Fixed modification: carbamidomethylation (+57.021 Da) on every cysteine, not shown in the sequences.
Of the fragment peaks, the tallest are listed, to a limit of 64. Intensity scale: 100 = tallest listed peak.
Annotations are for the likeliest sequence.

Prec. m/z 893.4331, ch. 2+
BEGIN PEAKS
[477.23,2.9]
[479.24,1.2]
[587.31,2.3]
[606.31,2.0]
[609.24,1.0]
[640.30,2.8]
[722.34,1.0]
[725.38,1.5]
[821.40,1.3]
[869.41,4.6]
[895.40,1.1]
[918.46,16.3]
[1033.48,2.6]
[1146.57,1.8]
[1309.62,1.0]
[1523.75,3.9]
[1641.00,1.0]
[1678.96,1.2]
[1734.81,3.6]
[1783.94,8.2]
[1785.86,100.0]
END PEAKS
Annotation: 587.31 -> y4, 821.40 -> y6, 918.46 -> y7, 1033.48 -> y8, 1146.57 -> y9, 1309.62 -> y10, 1523.75 -> y11, 477.23 -> b3, 640.30 -> b4, 1785.86 -> p, 606.31 -> DK[hydroxyisobutyryl]YL internal
Candidate peptides: {"FDK[hydroxyisobutyryl]YLDPSFFQHR": 0.90}
PTMs: hydroxyisobutyrylation on K3
Elemental formula: C85H116N20O23
Precursor mass error: -0.3 ppm
Protein's organism: Mus musculus
Residues whose order the peaks leave open: F1-D2, S8-F9, F10-R13

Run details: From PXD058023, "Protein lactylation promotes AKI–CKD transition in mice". The specimen is from Mus musculus. Experimental condition: material: kidney. The protein sample was treated with trypsin for digestion. Spectrometer: timsTOF Pro. Where isotope peaks gave a fragment's charge, it was converted to its singly charged m/z.